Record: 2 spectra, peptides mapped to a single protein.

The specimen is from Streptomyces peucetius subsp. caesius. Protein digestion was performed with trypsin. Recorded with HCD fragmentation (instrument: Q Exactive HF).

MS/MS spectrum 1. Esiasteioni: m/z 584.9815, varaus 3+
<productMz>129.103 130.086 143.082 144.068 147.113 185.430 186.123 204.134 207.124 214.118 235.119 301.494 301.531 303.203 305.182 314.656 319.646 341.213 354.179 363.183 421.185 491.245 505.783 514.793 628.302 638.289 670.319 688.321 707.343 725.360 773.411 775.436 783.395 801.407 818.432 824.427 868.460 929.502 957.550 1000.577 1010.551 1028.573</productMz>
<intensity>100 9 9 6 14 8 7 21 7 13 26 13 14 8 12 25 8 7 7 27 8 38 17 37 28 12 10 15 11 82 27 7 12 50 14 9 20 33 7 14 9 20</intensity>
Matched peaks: y1 (147.113) | y2 (204.134) | y3 (305.182) | y5 (491.245) | y6 (628.302) | y6 2+ (314.656) | y7 (725.360) | y7 2+ (363.183) | y8 (824.427) | b6 (688.321) | b7 (801.407) | b8 (929.502) | b9 (1028.573) | b9 2+ (514.793) | y1-H2O (129.103) | y1-NH3 (130.086) | y2-H2O (186.123) | y7-H2O (707.343) | y7-H2O 2+ (354.179) | b6-H2O (670.319) | b7-H2O (783.395) | b9-H2O (1010.551) | b9-H2O 2+ (505.783) | a7 (773.411) | a9 (1000.577) | internal PH-CO (207.124) | internal PH (235.119) | internal PHGE (421.185)
Putative peptide: EVRDTSLKVPHGETGK (prob. 99%)
Likely interfering peptide: AAAAALRQDVGK (2+), giving b2 (143.082) | b3 (214.118) | y3 (303.203) | b9 (868.460) | y9 (957.550)

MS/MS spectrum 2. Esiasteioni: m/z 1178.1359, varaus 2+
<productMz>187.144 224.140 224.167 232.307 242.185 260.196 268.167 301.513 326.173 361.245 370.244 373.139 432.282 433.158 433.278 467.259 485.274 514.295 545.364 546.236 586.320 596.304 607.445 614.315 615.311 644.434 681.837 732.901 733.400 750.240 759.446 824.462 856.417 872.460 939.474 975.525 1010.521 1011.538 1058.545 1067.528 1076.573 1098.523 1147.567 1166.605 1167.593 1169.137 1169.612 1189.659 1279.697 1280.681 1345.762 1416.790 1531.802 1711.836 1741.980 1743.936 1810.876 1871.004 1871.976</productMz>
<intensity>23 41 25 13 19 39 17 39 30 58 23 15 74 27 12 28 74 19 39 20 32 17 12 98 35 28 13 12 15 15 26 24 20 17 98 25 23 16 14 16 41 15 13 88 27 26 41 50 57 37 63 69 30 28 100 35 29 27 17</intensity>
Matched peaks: y2 (260.196) | y3 (361.245) | y4 (432.282) | y5 (545.364) | y6 (644.434) | y7 (759.446) | y9 (975.525) | y10 (1076.573) | y11 (1189.659) | y13 (1345.762) | y14 (1416.790) | y15 (1531.802) | y17 (1741.980) | y18 (1871.004) | b2 (242.185) | b4 (370.244) | b5 (485.274) | b6 (614.315) | b8 (824.462) | b9 (939.474) | b10 (1010.521) | b11 (1067.528) | b12 (1166.605) | b13 (1279.697) | b17 (1711.836) | b17 2+ (856.417) | b18 (1810.876) | b5-H2O (467.259) | b6-H2O (596.304) | a6 (586.320) | prec-H2O 2+ (1169.137) | prec-NH3 2+ (1169.612) | internal PLD (326.173) | internal TTDD (433.158)
Putative peptide: KLGADEPLDAGVLTTDDVIATIK (prob. 99%)

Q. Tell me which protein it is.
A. DNA-directed RNA polymerase subunit beta (rpoB, A0ABY6IC83).

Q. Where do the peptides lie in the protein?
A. KLGADEPLDAGVLTTDDVIATIK (307-329), EVRDTSLKVPHGETGK (817-832).

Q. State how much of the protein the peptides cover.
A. Of the 1160 residues in the protein, the peptides cover 39, or 3%.